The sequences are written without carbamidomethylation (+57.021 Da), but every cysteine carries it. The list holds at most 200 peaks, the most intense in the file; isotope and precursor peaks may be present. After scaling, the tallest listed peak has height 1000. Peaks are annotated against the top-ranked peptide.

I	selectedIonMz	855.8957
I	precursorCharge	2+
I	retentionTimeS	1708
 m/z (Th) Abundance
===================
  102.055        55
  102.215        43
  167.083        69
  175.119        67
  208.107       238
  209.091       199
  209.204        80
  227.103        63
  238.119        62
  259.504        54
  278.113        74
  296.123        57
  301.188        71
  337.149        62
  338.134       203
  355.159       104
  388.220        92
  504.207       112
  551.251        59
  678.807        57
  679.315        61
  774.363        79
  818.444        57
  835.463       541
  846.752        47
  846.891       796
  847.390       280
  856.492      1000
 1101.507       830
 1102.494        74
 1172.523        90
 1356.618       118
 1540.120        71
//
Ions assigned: imm E 102.055; b2-H2O 208.107; b2-NH3 209.091; internal-PE 227.103; y3 301.188; b3-H2O 337.149; b3-NH3 338.134; b3 355.159; y4 388.220; y11^2+ 551.251; y14^2+ 678.807; y8 774.363; p-H2O^2+ 846.891; p-H2O^2+ isotope 847.390; y11 1101.507; y12 1172.523; y14 1356.618
Candidate: QPEPSAPTEGEEASGPK
Est. probability: 90%
Modified residues: none
Mass error: +1.4 ppm
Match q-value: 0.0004
Protein match: Paralemmin-3 (PALM3, A6NDB9)
Protein positions: 647-663
Protein's organism: Homo sapiens
Order not fixed by the main ion series: Q1-E3, P4-S5, P7-E9, G10-A13, G15-K17

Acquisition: The sample under study is from Homo sapiens. Experimental condition: run type: fraction series; material: kidney cortex biopsy, pooled; fraction: gel slice 07. Enzymatic digestion was performed using trypsin. The peptides were measured on Q Exactive HF.